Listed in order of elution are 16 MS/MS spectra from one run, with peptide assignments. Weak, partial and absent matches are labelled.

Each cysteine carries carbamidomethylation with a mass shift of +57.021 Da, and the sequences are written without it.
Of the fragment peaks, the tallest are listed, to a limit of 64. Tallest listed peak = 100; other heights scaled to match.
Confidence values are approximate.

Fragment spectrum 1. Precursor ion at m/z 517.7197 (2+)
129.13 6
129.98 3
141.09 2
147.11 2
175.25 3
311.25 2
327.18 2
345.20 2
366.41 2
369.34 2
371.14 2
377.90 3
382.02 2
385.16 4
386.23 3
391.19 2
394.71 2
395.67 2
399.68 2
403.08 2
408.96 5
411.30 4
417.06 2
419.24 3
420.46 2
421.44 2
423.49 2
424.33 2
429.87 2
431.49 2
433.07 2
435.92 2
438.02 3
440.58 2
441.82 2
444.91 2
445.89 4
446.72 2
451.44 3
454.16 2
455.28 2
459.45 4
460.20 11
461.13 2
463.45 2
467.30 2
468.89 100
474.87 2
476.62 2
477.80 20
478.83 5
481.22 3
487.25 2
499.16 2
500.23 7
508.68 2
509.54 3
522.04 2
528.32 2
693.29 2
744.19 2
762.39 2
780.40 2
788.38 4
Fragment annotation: y1 +R (175.25) | b3 +MGR (345.20) | b4 +N (459.45) | b3-H2O (327.18) | b5-H3PO4 (528.32) | b7-H3PO4 (762.39) | precursor-H3PO4 2+ (468.89)
Proposed peptide: MGRNS[Phospho]FSR, tentative, 40%; or SST[Phospho]LPGLS[Phospho]I, speculative, 10%; or none of these, tentative, 50%
More than one sequence is compatible with the scan.

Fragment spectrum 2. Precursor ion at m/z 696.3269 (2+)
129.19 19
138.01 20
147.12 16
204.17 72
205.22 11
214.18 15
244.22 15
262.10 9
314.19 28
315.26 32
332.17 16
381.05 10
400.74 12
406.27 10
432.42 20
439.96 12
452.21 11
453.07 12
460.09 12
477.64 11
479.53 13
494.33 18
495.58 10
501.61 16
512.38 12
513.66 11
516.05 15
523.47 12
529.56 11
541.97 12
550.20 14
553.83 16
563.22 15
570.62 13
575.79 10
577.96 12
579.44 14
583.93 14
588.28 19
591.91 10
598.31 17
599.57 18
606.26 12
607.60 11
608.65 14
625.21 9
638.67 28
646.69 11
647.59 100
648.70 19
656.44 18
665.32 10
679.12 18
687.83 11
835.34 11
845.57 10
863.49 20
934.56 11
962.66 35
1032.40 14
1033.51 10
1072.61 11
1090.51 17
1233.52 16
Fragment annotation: y1 +K (147.12) | y2 +G (204.17) | y3 +Q (332.17) | b2 +SR (244.22) | y1-H2O (129.19) | y8-H3PO4 (835.34) | b8-H3PO4 (863.49) | b8-H3PO4 2+ (432.42) | b9-H3PO4 (962.66) | b10-H3PO4 (1090.51) | b3-NH3 or y3-H2O (314.19) | y3-NH3 or b6-H2O 2+ (315.26) | precursor-H3PO4 2+ (647.59)
Proposed peptide: SRSQSTS[Phospho]FVQGK, tentative, 50%; or SRSQS[Phospho]TSFVQGK, speculative, 20%; or SRS[Phospho]QSTSFVQGK, speculative, 15%; or SRSQST[Phospho]SFVQGK, speculative, 10%
Same sequence; the site is what is uncertain.

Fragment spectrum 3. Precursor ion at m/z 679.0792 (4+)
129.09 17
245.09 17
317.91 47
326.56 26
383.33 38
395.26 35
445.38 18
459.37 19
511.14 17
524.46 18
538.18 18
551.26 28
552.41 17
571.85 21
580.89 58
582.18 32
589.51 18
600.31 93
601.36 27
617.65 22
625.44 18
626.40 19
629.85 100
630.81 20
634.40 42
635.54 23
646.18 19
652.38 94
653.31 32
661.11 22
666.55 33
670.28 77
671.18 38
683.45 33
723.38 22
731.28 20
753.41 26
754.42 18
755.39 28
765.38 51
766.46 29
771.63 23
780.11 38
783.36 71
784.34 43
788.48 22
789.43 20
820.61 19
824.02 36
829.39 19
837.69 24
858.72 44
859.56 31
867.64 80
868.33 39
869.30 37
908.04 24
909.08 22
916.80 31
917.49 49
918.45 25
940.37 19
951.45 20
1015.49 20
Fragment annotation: y5 (600.31) | y8 +PHT[Phospho] (1015.49) | y12 2+ (723.38) | y13 2+ +N (780.11) | y14 2+ +N (837.69) | b4 (395.26) | b7 +SST (670.28) | b8 +L (783.36) | y1-H2O (129.09) | y8-H3PO4 (917.49) | y13-H3PO4 2+ (731.28) | y14-H3PO4 2+ (788.48) | b6-H2O (551.26) | b10-H2O (951.45) | a8 (755.39) | y6-H3PO4 or b14-H2O 2+ (683.45) | y15-H3PO4 2+ or b24-H3PO4 3+ (824.02) | y5 iso1 (601.36) | b7 iso1 (671.18) | b8 iso1 (784.34)
Proposed peptide: HSGISSTLVSANNDNNSPHT[Phospho]PVTRK, good, 90%
Chemical formula: C108H178N37O43P | Intensity explained: 35%

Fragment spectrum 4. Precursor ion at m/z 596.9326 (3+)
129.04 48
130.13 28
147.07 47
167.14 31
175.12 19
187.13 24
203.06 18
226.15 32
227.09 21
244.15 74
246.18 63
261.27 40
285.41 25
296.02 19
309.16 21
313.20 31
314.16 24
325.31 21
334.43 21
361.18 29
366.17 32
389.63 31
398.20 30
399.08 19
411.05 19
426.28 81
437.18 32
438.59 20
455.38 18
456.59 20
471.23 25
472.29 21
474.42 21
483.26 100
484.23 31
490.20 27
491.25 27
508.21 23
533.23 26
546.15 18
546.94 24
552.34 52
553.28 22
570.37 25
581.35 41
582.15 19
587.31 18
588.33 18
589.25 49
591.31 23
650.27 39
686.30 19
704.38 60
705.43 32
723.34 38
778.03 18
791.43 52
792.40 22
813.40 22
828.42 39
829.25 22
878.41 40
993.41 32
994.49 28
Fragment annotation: y1 +K (147.07) | y2 +V (246.18) | y3 +D (361.18) | y4 +E (490.20) | y5 +V (589.25) | y6 +D (704.38) | y7 +S (791.43) | y8 +S (878.41) | y9 +D (993.41) | b2 +RS (244.15) | b3 +S[Phospho] (411.05) | b5 +IG (581.35) | y6-H2O (686.30) | b2-H2O (226.15) | b3-H3PO4 (313.20) | b4-H3PO4 (426.28) | b5-H3PO4 (483.26) | b6-H3PO4 (570.37) | b14-H3PO4 2+ (723.34) | a1 or y1-H2O (129.04) | b12 2+ or b6-H2O (650.27) | b5-H3PO4 iso1 (484.23) | b5 iso1 (582.15) | y6 iso1 (705.43) | y7 iso1 (792.40)
Proposed peptide: RSS[Phospho]IGSQDSSDVEDVK, fair, 75%; or RS[Phospho]SIGSQDSSDVEDVK, speculative, 15%; or RSSIGS[Phospho]QDSSDVEDVK, speculative, 5%
Same sequence; the site is what is uncertain.

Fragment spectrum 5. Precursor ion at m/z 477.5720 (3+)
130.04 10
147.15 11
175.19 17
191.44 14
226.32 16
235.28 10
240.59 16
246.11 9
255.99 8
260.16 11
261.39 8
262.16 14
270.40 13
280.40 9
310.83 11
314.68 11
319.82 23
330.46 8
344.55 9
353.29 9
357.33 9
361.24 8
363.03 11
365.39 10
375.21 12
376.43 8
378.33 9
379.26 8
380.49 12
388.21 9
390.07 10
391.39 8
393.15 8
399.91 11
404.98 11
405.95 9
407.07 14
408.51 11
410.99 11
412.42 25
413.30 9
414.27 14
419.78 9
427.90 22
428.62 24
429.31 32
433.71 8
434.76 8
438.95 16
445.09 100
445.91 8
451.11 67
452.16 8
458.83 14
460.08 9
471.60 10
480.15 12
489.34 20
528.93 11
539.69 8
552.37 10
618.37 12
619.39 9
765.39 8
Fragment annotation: y1 +R (175.19) | y2 +S (262.16) | y3 +I (375.21) | y4 +N (489.34) | y5 +E (618.37) | y6 +F (765.39) | b3 +RRS[Phospho] (480.15) | b3 2+ (240.59) | b8 2+ (528.93) | b4-H3PO4 2+ (235.28) | precursor-H3PO4 3+ (445.09)
Proposed peptide: RRS[Phospho]SVFENISR, fair, 65%; or RRSS[Phospho]VFENISR, speculative, 35%
Same sequence; the site is what is uncertain.

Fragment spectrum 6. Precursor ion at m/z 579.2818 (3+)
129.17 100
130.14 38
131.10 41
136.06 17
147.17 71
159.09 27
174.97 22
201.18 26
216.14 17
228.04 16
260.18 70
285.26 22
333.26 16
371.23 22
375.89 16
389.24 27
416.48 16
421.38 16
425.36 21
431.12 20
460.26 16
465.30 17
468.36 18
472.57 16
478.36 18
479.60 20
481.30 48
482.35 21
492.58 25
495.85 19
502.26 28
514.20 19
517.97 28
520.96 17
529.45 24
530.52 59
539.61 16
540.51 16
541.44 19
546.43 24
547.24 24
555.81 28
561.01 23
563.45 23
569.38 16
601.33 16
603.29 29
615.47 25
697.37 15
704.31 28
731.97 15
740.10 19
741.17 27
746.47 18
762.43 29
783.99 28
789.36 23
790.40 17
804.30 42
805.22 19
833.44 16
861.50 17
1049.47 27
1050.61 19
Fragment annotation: y1 +K (147.17) | y2 +L (260.18) | y3 +E (389.24) | y4 +I (502.26) | y5 +T (603.29) | y7 +DD (833.44) | y13 2+ (789.36) | b2 +AS (159.09) | b4 +SS (333.26) | b14 3+ (530.52) | y1-H2O (129.17) | y3-H2O (371.23) | y9-H3PO4 (1049.47) | y14-H3PO4 2+ (783.99) | b3-H2O (228.04) | a2 (131.10) | y9-H3PO4 iso1 (1050.61)
Proposed peptide: ASSSKKS[Phospho]FDDTIELK, fair, 70%; or ASS[Phospho]SKKSFDDTIELK, speculative, 15%; or ASSS[Phospho]KKSFDDTIELK, speculative, 15%
Same sequence; the site is what is uncertain.

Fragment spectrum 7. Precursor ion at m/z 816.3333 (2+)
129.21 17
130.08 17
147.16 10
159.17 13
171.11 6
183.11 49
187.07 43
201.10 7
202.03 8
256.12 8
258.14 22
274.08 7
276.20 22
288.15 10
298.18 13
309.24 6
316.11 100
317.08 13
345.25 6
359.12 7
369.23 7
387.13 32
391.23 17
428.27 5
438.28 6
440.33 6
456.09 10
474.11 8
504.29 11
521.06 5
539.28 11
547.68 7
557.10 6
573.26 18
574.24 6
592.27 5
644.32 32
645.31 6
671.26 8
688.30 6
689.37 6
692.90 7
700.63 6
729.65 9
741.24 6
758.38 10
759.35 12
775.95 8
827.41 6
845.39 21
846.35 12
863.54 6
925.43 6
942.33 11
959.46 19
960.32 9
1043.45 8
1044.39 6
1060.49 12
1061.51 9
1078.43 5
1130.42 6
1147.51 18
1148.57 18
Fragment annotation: y1 +K (147.16) | y2 +E (276.20) | y3 +D (391.23) | y4 +L (504.29) | y5 +S[Phospho] (671.26) | b1 +[Acetyl]-S (130.08) | b2 +A (201.10) | b3 +D (316.11) | b4 +A (387.13) | b5 +S (474.11) | b7 +TN (689.37) | y1-H2O (129.21) | y2-H2O (258.14) | y5-H3PO4 (573.26) | y6-H3PO4 (644.32) | y7-H3PO4 (758.38) | y8-H3PO4 (845.39) | y8-H2O (925.43) | y9-H3PO4 (959.46) | y10-H3PO4 (1060.49) | y11-H3PO4 (1147.51) | b2-H2O (183.11) | b3-H2O (298.18) | b4-H2O (369.23) | b5-H2O (456.09) | b6-H2O (557.10) | b8-NH3 (759.35) | a3 (288.15) | a4 (359.12) | y5-H3PO4 iso1 (574.24) | y6-H3PO4 iso1 (645.31) | y8-H3PO4 iso1 (846.35) | y9-H3PO4 iso1 (960.32) | y10-H3PO4 iso1 (1061.51)
Proposed peptide: [Acetyl]-SADASTNSNAS[Phospho]LDEK, good, 85%; or [Acetyl]-SADASTNS[Phospho]NASLDEK, speculative, 5%
Same sequence; the site is what is uncertain.
Chemical formula: C60H99N18O33P | Intensity explained: 68%

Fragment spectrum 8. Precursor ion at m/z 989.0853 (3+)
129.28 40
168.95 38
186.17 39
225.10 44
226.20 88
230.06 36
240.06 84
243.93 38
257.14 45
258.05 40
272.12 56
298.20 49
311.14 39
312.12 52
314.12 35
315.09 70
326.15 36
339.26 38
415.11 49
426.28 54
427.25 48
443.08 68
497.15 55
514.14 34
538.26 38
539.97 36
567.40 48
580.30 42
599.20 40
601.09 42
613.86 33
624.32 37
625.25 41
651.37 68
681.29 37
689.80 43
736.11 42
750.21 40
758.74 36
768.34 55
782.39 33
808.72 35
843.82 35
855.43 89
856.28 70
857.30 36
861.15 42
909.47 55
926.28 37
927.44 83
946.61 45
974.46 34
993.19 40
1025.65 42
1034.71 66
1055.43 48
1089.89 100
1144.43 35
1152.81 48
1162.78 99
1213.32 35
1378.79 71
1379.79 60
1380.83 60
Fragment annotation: y9 (993.19) | b2 +AN (186.17) | b3 +E (315.09) | b4 +Q (443.08) | b5 +A (514.14) | b6 +S (601.09) | y3-H2O (257.14) | y18 2+ or y19-H3PO4 2+ (1034.71)
Proposed peptide: ANEQASAQPTDEHTS[Phospho]PDISIEDCNGAK, tentative, 45%; or ANEQASAQPTDEHTSPDIS[Phospho]IEDCNGAK, speculative, 25%; or ANEQASAQPTDEHT[Phospho]SPDISIEDCNGAK, speculative, 10%; or none of these, speculative, 20%
Same sequence; the site is what is uncertain.

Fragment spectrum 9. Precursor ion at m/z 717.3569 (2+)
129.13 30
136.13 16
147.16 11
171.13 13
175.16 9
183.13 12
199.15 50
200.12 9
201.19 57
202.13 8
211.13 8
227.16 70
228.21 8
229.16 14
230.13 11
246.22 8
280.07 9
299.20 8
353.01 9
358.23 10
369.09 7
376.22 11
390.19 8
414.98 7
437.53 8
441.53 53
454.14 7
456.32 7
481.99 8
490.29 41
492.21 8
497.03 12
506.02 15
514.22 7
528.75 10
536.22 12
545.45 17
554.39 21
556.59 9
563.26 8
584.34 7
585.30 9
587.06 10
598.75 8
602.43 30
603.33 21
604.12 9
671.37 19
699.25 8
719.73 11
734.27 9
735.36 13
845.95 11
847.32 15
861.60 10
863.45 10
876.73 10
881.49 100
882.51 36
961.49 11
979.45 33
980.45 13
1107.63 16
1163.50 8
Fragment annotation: y1 +K (147.16) | y3 +TK (376.22) | y5 +PE (602.43) | y7 +IS[Phospho] (882.51) | y8 +P (979.45) | y8 2+ (490.29) | b2 +DL (229.16) | y1-H2O (129.13) | y3-H2O (358.23) | y5-H2O (584.34) | y5-NH3 (585.30) | y6-H3PO4 (671.37) | y8-H3PO4 (881.49) | y8-H2O (961.49) | y9-H3PO4 2+ (506.02) | y10-H3PO4 (1107.63) | b2-H2O (211.13) | b7-H3PO4 (734.27) | a2 (201.19) | y8-H3PO4 2+ or y7 2+ (441.53) | y8 iso1 (980.45)
Proposed peptide: DLPEPIS[Phospho]PETKK, good, 95%
Chemical formula: C60H101N14O24P | Intensity explained: 50%

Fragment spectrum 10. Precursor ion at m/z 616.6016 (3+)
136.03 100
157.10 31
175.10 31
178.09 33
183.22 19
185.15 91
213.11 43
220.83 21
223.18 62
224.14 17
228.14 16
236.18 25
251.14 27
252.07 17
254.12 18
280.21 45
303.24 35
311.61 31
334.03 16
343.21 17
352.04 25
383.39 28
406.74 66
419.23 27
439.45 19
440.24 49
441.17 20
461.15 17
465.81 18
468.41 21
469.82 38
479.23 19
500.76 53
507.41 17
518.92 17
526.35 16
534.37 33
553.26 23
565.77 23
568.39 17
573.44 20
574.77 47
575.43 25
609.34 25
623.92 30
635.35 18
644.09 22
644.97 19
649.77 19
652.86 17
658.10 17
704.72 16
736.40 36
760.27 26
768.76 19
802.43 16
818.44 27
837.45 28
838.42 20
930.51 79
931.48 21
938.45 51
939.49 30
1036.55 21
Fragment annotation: y1 +R (175.10) | y2 +Q (303.24) | y3 +H (440.24) | y3 2+ (220.83) | y4 +I (553.26) | y7 2+ +TNS[Phospho] (468.41) | y8 +T (1036.55) | y8 2+ (518.92) | y9 2+ +L (575.43) | y10 2+ +P (623.92) | b2 +YS (251.14) | b7 2+ (406.74) | b12 2+ (704.72) | y1-H2O (157.10) | y6-H3PO4 (736.40) | y7-H3PO4 2+ (419.23) | y8-H3PO4 2+ (469.82) | y9-H3PO4 2+ (526.35) | a2 (223.18) | b14 2+ or y7-H3PO4 (837.45) | immonium Y (136.03)
Proposed peptide: YSPSS[Phospho]PLTTNS[Phospho]IHQR, fair, 75%; or YSPS[Phospho]SPLTTNS[Phospho]IHQR, speculative, 10%; or YS[Phospho]PSSPLTTNS[Phospho]IHQR, speculative, 10%
Same sequence; the site is what is uncertain.

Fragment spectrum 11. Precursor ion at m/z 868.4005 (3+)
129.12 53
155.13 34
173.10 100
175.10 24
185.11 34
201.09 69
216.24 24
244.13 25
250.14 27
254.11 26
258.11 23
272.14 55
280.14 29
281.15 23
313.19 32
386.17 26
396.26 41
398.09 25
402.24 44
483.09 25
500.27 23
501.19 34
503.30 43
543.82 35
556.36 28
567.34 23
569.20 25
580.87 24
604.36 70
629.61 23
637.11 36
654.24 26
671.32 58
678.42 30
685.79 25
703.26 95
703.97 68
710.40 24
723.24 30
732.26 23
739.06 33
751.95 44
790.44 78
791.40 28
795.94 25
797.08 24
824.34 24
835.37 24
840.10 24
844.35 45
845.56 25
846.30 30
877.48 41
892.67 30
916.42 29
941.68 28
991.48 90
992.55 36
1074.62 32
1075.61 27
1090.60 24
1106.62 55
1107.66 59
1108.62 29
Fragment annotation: y1 +R (175.10) | y3 +IN (402.24) | y4 +T (503.30) | y5 +T (604.36) | y6 +V (703.26) | y7 +S (790.44) | y8 +S (877.48) | y9 +N (991.48) | y14 2+ (795.94) | y15 2+ +P (844.35) | b2 +TV (201.09) | b3 +A (272.14) | b10 (916.42) | b3-H2O (254.11) | a2 (173.10) | a3 (244.13) | y7 iso1 (791.40) | y9 iso1 (992.55)
Proposed peptide: TVAADQSATAPSS[Phospho]PTM[Oxidation]NSSVTTINR, fair, 70%; or TVAADQSATAPS[Phospho]SPTM[Oxidation]NSSVTTINR, speculative, 15%; or TVAADQSATAPSSPT[Phospho]M[Oxidation]NSSVTTINR, speculative, 10%
Same sequence; the site is what is uncertain.

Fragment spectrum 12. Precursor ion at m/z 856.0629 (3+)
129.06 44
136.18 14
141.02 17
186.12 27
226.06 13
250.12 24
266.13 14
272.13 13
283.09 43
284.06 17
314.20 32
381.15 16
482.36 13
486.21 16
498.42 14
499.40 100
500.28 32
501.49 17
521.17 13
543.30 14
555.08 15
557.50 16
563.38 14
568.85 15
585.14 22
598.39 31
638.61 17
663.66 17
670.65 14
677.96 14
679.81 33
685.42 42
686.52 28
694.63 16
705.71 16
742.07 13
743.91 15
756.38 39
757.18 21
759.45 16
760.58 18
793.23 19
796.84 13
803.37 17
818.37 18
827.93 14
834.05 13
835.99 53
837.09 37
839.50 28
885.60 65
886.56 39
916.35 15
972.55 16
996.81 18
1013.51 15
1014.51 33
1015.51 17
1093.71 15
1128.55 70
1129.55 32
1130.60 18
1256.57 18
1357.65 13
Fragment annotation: y4 (499.40) | y4 2+ (250.12) | y5 +V (598.39) | y6 +S (685.42) | y7 +A (756.38) | y9 +EE (1014.51) | y10 +N (1128.55) | y11 +K (1256.57) | y12 +T (1357.65) | y12 2+ (679.81) | y15 2+ +PTD (835.99) | y20 2+ (1093.71) | y22 3+ +VS[Phospho] (818.37) | b3 +NVS[Phospho] (381.15) | y2-NH3 (272.13) | y4-NH3 (482.36) | b3-H3PO4 (283.09) | a2 (186.12) | y16 2+ or y8 (885.60) | y4 iso1 (500.28) | y9 iso1 (1015.51) | y10 iso1 (1129.55)
Proposed peptide: NVS[Phospho]PM[Oxidation]GDVPTDTKNEEASVPINR, firm, 98%
Chemical formula: C102H169N30O43PS | Intensity explained: 49%

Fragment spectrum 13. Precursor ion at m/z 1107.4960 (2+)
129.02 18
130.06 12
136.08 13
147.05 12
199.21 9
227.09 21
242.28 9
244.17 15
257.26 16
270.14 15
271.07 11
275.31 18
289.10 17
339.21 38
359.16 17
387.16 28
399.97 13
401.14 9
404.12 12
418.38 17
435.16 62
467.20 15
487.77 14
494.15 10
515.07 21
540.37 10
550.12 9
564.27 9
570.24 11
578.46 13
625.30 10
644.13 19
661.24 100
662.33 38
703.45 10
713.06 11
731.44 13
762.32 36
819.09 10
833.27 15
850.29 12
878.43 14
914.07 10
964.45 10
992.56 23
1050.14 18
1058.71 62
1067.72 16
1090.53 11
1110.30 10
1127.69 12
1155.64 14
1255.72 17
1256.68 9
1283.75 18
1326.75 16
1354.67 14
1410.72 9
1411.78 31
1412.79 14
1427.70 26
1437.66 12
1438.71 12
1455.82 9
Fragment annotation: y1 +K (147.05) | y3 +CQ (435.16) | y4 +E (564.27) | y5 +P (661.24) | y6 +T (762.32) | y7 +A (833.27) | b2 +RI (270.14) | b8 (1090.53) | b3-H3PO4 (339.21) | b4-H3PO4 (467.20) | b6-H3PO4 (731.44) | b7-H3PO4 (878.43) | b9-H3PO4 2+ (578.46) | b11-H3PO4 (1354.67) | a2 (242.28) | y1-H2O or a1 (129.02) | precursor-H3PO4 2+ (1058.71) | immonium Y (136.08) | y5 iso1 (662.33)
Proposed peptide: RIS[Phospho]QTYFNYQATPECQK, good, 90%; or RISQT[Phospho]YFNYQATPECQK, speculative, 10%
Same sequence; the site is what is uncertain.
Chemical formula: C93H141N26O33PS | Intensity explained: 44%

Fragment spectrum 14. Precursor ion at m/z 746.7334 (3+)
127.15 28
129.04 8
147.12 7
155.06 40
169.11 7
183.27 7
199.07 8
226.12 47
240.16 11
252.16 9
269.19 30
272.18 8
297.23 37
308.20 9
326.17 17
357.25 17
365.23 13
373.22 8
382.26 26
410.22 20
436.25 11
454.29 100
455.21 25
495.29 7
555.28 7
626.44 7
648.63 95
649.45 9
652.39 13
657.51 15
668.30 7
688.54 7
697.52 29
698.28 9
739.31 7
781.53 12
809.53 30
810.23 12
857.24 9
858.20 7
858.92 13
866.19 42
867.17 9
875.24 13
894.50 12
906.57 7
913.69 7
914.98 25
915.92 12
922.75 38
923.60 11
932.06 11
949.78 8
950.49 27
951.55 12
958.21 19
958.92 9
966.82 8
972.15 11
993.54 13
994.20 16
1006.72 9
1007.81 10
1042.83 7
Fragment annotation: y1 +K (147.12) | y3 +PL (357.25) | y4 +P (454.29) | y5 +T (555.28) | y6 +P (652.39) | y7 +S (739.31) | y9 +PN (950.49) | y15 2+ (858.92) | y16 2+ +I (914.98) | y19 2+ +AAL (1042.83) | b2 +GP (155.06) | b3 +A (226.12) | b4 +A (297.23) | b5 +L (410.22) | y1-H2O (129.04) | y4-H2O (436.25) | y15-H3PO4 2+ (809.53) | y16-H3PO4 2+ (866.19) | y17-H3PO4 2+ (922.75) | y18-H3PO4 2+ (958.21) | y19-H3PO4 2+ (993.54) | a2 (127.15) | a4 (269.19) | a5 (382.26) | a6 (495.29) | y4 iso1 (455.21) | y9 iso1 (951.55)
Proposed peptide: GPAALINNTRLS[Phospho]PNSPTPPLK, good, 90%
Chemical formula: C95H161N28O32P | Intensity explained: 58%

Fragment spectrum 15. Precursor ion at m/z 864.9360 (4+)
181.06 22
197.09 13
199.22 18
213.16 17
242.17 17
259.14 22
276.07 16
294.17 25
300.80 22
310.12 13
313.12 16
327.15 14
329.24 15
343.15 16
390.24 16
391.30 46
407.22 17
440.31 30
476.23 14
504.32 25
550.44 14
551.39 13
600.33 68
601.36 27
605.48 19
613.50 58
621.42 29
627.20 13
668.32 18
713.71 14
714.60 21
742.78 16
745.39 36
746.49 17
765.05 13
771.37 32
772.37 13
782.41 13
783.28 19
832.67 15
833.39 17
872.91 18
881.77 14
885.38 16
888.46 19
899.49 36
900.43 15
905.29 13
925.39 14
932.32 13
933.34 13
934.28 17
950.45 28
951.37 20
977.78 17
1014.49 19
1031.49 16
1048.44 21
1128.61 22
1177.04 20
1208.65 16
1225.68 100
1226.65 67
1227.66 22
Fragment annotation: y2 +TR (276.07) | y3 +N (390.24) | y5 +PL (600.33) | y5 2+ (300.80) | y7 +GN (771.37) | y8 +Q (899.49) | y9 +D (1014.49) | y10 +N (1128.61) | y11 +P (1225.68) | y11 2+ (613.50) | b3 +SNG (259.14) | b11 (1048.44) | b4-NH3 (313.12) | b9-H3PO4 (782.41) | b11-H3PO4 (950.45) | b17 2+ or y15 2+ (833.39) | y5 iso1 (601.36) | y7 iso1 (772.37) | y8 iso1 (900.43) | b11-H3PO4 iso1 (951.37) | y11 iso1 (1226.65)
Proposed peptide: SNGAPTNAS[Phospho]PAPPPVILQPTLQPNDQGNPLNTR, fair, 70%; or SNGAPTNASPAPPPVILQPT[Phospho]LQPNDQGNPLNTR, speculative, 10%; or none of these, speculative, 20%
Same sequence; the site is what is uncertain.

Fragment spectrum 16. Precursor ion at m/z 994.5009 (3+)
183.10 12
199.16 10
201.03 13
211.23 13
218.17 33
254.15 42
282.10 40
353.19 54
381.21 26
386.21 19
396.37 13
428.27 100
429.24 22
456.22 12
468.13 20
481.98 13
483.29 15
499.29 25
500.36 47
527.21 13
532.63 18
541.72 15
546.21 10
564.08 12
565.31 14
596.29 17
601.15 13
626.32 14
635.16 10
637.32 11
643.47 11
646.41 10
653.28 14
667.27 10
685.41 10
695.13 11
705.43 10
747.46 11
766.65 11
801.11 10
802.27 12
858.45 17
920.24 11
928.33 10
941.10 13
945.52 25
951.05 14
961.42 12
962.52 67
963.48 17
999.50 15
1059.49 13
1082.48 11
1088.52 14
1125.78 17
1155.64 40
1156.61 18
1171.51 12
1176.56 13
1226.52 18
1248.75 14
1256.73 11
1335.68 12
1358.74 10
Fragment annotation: y4 (500.36) | y8 (858.45) | y9 +S (945.52) | y11 +PL (1155.64) | y12 +T (1256.73) | b4 (499.29) | b5 +P (596.29) | y3-NH3 (386.21) | y4-NH3 (483.29) | b22-H2O 2+ (1125.78) | y11 iso1 (1156.61)
Proposed peptide: AFLS[Phospho]PSTQLVPTNTSTTPLSGSLTPNNR, fair, 75%; or none of these, speculative, 25%

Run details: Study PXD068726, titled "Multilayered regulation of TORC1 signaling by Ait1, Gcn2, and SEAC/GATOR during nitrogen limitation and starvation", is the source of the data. The sample material stems from Saccharomyces cerevisiae. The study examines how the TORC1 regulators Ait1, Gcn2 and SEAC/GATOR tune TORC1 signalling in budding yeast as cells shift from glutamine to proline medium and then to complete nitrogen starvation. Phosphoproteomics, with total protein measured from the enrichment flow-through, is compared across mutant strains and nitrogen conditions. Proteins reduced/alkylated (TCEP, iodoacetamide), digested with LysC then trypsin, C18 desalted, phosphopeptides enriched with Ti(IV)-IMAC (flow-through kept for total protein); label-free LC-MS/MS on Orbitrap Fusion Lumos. Digest: trypsin. Data were collected on Orbitrap Fusion Lumos. MS2 resolution: low (0.5 m/z tolerance).